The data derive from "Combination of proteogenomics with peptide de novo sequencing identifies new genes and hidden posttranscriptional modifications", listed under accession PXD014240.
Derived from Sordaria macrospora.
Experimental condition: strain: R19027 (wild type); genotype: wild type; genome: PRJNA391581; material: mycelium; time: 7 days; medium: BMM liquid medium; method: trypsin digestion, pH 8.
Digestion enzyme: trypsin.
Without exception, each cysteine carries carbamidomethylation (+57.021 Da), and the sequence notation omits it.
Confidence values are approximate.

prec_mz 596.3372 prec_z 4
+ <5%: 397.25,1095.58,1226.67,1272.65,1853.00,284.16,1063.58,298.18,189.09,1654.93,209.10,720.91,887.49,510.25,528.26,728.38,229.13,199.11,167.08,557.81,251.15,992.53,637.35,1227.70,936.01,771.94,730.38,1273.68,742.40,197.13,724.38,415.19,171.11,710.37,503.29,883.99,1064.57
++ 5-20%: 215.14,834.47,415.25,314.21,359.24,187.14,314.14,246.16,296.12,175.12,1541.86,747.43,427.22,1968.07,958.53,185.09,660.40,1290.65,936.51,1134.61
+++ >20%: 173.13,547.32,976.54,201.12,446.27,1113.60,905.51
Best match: SILTPSELTTLLHAASSLTSLAR
Confidence in the match: 99%
Calculated mass: 2381.3166 Da
Intensity explained: 90%
Bond coverage: 19 of 22
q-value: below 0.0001
Organism: Sordaria macrospora
Peak annotations:
y1 +R 175.12
y2 +A 246.16
y3 +L 359.24
y4 +S 446.27
y5 +T 547.32
y6 +L 660.40
y7 +S 747.43
y8 +S 834.47
y9 +A 905.51
y10 +A 976.54
y11 +H 1113.60
y12 +L 1226.67
y14++ +TL 720.91
y15 +T 1541.86
y18++ +SEL 936.01
y19 +P 1968.07
b2 +SI 201.12
b3 +L 314.21
b4 +T 415.25
b7 +PSE 728.38
y2-NH3 229.13
y9-H2O 887.49
y10-H2O 958.53
y11-H2O 1095.58
y17-NH3++ 883.99
y18-H2O 1853.00
b4-H2O 397.25
b7-H2O 710.37
a2 173.13
internal-PS-H2O 167.08
internal-TP-CO 171.11
internal-PS 185.09
internal-LT-CO 187.14
internal-TS 189.09
internal-LT-H2O 197.13
internal-TP 199.11
internal-HA 209.10
internal-LT 215.14
internal-LH 251.15
internal-PSE-H2O 296.12
internal-PSE 314.14
internal-PSEL 427.22
internal-PSELT 528.26